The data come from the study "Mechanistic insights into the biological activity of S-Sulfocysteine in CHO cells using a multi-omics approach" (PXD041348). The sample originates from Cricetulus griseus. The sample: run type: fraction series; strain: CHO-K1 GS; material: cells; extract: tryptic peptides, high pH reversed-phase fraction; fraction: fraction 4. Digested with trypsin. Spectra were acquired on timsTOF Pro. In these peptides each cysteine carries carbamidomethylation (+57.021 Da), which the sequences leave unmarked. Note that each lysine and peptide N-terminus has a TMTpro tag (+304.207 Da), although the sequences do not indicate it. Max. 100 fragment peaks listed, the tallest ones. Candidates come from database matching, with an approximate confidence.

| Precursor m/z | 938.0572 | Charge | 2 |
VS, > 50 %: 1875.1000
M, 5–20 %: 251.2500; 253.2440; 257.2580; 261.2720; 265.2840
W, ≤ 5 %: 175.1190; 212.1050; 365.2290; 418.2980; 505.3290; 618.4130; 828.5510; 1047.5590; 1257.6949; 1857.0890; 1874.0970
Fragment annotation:
* 175.12 = y1
* 418.30 = b1
* 505.33 = b2
* 618.41 = b3
* 828.55 = b5
* 1047.56 = y9
* 1257.69 = y11
* 1875.10 = p
Candidates, best first:
* ISLPLPNFSSLNLR, probability 0.90
Error: +2.6 ppm; Share of listed intensity explained: 72%; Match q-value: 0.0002; From protein: Vimentin (VIM, P48670); Protein positions: 393-406; Organism: Cricetulus griseus; Measured neutral mass: 1874.100 Da